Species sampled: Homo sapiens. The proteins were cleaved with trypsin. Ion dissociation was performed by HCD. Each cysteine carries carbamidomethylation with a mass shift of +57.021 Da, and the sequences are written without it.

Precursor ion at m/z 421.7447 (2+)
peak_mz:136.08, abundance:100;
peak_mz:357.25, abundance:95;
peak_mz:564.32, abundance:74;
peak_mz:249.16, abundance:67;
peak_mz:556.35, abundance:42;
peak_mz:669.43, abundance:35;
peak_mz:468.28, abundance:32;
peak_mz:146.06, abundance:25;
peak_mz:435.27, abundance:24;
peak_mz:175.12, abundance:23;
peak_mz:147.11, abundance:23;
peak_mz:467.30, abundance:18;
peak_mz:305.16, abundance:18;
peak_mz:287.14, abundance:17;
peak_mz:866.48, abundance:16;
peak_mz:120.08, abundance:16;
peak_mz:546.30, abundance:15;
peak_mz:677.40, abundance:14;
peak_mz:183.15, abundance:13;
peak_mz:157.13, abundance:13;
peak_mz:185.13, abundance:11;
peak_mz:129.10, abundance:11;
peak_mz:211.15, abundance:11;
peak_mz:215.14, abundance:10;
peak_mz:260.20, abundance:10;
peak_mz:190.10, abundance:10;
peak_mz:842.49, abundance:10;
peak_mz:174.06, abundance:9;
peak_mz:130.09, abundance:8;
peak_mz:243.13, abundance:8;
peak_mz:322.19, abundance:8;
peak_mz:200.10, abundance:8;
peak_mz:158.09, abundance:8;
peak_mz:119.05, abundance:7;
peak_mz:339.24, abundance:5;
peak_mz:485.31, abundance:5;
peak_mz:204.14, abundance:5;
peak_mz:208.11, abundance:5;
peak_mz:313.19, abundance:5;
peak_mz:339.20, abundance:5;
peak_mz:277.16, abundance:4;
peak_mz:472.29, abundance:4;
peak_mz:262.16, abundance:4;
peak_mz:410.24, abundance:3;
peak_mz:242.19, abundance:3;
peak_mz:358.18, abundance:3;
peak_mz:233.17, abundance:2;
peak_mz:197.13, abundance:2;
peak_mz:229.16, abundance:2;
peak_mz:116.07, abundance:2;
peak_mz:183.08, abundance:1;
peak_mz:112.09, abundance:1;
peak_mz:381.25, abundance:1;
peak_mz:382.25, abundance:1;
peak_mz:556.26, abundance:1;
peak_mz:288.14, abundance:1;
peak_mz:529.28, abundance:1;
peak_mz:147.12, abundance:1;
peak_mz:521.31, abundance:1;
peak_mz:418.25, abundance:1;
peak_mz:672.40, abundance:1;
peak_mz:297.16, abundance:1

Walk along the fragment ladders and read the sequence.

From precursor m/z 421.7447 and charge 2+, the neutral mass comes to 841.475 Da.

y ladder from the C-terminus, baseline water + proton = 19.018:
y1 147.11: +128.09 = K
y2 260.20: +113.09 = L/I
y3 357.25: +97.05 = P
y4 485.31: +128.06 = Q
y5 556.35: +71.04 = A
y6 669.43: +113.08 = L/I
Subtracting the last y ion from MH+: 173.05 = M with the terminal +42.01

b ladder from the N-terminus, baseline proton = 1.007:
b1 174.06: +173.05 = M with the terminal +42.01
b2 287.14: +113.08 = L/I
b3 358.18: +71.04 = A

The assignment is (ac)-MLAQPLK, and calculation gives its mass as 841.473 Da. The steps do not tell L from I, so the letters chosen there are not shown by the ladders.

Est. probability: 99%
Fragment annotation:
129.10 y1-H2O
130.09 y1-NH3
146.06 a1
147.11 y1
174.06 b1
242.19 y2-H2O
260.20 y2
287.14 b2
297.16 internal AQP
313.19 internal LAQ
339.20 internal QPL
339.24 y3-H2O
357.25 y3
358.18 b3
410.24 internal LAQP
467.30 y4-H2O
468.28 y4-NH3
485.31 y4
556.35 y5
669.43 y6
842.49 precursor